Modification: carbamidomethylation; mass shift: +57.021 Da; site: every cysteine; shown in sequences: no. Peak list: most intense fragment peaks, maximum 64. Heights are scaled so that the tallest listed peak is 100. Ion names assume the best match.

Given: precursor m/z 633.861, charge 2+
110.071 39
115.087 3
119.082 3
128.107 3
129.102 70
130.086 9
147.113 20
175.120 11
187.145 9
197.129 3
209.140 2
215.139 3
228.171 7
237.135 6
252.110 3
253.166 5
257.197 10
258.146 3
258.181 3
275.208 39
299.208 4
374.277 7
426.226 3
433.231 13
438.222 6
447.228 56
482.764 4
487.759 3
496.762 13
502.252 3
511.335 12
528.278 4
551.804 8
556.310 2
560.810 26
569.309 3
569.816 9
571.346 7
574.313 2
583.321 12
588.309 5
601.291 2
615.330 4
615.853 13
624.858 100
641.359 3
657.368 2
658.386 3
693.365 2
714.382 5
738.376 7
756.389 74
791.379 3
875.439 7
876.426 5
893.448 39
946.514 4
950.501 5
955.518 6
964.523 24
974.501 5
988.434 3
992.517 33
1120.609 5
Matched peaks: 147.113 -> y1+ +K | 275.208 -> y2+ +K | 374.277 -> y3+ +V | 511.335 -> y4+ +H | 955.518 -> y8+ | 556.310 -> y9++ +R | 528.278 -> b4+ | 641.359 -> b5+ +I | 756.389 -> b6+ +D | 893.448 -> b7+ +H | 447.228 -> b7++ | 992.517 -> b8+ +V | 496.762 -> b8++ | 1120.609 -> b9+ +K | 560.810 -> b9++ | 129.102 -> y1-H2O+ | 130.086 -> y1-NH3+ | 257.197 -> y2-H2O+ | 258.181 -> y2-NH3+ | 738.376 -> b6-H2O+ | 875.439 -> b7-H2O+ | 876.426 -> b7-NH3+ | 438.222 -> b7-H2O++ | 974.501 -> b8-H2O+ | 487.759 -> b8-H2O++ | 551.804 -> b9-H2O++ | 128.107 -> a1+ | 964.523 -> a8+ | 624.858 -> p-H2O++ | 209.140 -> internal HV-CO | 228.171 -> internal VK | 237.135 -> internal HV | 110.071 -> immonium H
Putative peptide: (+42.01)-LRSEIDHVKK
Probability correct: 80%
Runners-up: n/a
Measured neutral mass: 1265.707 Da

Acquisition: Sample origin: Homo sapiens. Sample conditions: material: integrin adhesion complexes from keratinocytes; time: 72 h culture; extract: DTBP-crosslinked integrin adhesion complex isolation, in-gel trypsin digestion. The digestion used trypsin. Run on Q Exactive HF.